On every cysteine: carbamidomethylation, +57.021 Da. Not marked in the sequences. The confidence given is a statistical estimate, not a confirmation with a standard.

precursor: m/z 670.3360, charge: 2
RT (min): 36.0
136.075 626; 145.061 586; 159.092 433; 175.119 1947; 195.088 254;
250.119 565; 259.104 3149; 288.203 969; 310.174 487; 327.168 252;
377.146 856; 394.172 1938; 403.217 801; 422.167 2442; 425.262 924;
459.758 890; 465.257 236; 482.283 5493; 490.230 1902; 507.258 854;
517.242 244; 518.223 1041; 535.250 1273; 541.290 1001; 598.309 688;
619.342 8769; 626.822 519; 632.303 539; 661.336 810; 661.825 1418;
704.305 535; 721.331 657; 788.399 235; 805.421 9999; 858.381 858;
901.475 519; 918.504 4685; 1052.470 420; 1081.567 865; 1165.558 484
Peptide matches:
1. SGNYLWHGHLR (prob. 99%)
Molecular formula: C61H86N20O15; Theoretical neutral mass: 1338.6582 Da; Cleavages seen: 10 of 10; Protein: Ribitol-5-phosphate transferase FKTN (FKTN, O75072); Taxon: Homo sapiens
Peaks accounted for: 175.119 (y1 +R), 288.203 (y2 +L), 425.262 (y3 +H), 482.283 (y4 +G), 619.342 (y5 +H), 310.174 (y5^2), 805.421 (y6 +W), 403.217 (y6^2), 918.504 (y7 +L), 459.758 (y7^2), 1081.567 (y8 +Y), 541.290 (y8^2), 598.309 (y9^2 +N), 626.822 (y10^2 +G), 145.061 (b2 +SG), 259.104 (b3 +N), 422.167 (b4 +Y), 535.250 (b5 +L), 721.331 (b6 +W), 858.381 (b7 +H), 1052.470 (b9 +GH), 1165.558 (b10 +L), 465.257 (y4-NH3), 788.399 (y6-NH3), 901.475 (y7-NH3), 517.242 (b5-H2O), 518.223 (b5-NH3), 704.305 (b6-NH3), 394.172 (a4), 507.258 (a5), 661.336 (precursor-H2O^2), 661.825 (precursor-NH3^2), 195.088 (HG internal), 136.075 (immonium Y), 159.092 (immonium W)

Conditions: The biological material was derived from Homo sapiens. Proteins were subjected to digestion with trypsin. Fragmented using HCD.